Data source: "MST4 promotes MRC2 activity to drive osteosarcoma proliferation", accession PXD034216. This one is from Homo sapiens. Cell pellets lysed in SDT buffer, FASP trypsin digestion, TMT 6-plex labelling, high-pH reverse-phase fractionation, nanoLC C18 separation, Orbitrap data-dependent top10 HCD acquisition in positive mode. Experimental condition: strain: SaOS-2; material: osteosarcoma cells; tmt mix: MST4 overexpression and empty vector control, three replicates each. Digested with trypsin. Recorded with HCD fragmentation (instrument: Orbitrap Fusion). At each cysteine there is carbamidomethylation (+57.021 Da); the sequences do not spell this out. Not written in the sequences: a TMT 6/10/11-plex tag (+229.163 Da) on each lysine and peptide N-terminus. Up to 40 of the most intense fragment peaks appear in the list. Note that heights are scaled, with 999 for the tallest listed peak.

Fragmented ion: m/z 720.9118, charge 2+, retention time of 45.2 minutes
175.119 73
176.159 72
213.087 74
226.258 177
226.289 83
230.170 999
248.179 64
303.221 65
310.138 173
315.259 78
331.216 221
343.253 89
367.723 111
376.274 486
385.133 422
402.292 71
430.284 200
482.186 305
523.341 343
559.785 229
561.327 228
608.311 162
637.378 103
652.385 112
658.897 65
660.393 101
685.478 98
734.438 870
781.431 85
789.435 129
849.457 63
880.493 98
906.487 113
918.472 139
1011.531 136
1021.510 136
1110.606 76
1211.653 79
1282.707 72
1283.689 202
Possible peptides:
#1 TVMVEEFK [very strong, 99%]
Chemical formula: C60[13C]8H111N11[15N]2O18S
Bond coverage: 7 of 7
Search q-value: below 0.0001
Organism: Homo sapiens
Fragment annotation:
175.119 73 ?
176.159 72 ?
213.087 74 ?
226.258 177 ?
226.289 83 ?
230.170 999 intact tag
248.179 64 ?
303.221 65 a1
310.138 173 ?
315.259 78 ?
331.216 221 b1
343.253 89 ?
367.723 111 ?
376.274 486 y1
385.133 422 ?
402.292 71 a2
430.284 200 b2
482.186 305 ?
523.341 343 y2
559.785 229 ?
561.327 228 b3
608.311 162 ?
637.378 103 ?
652.385 112 y3
658.897 65 ?
660.393 101 b4
685.478 98 ?
734.438 870 ?
781.431 85 y4
789.435 129 b5
849.457 63 ?
880.493 98 y5
906.487 113 ?
918.472 139 b6
1011.531 136 y6
1021.510 136 ?
1110.606 76 y7
1211.653 79 ?
1282.707 72 ?
1283.689 202 ?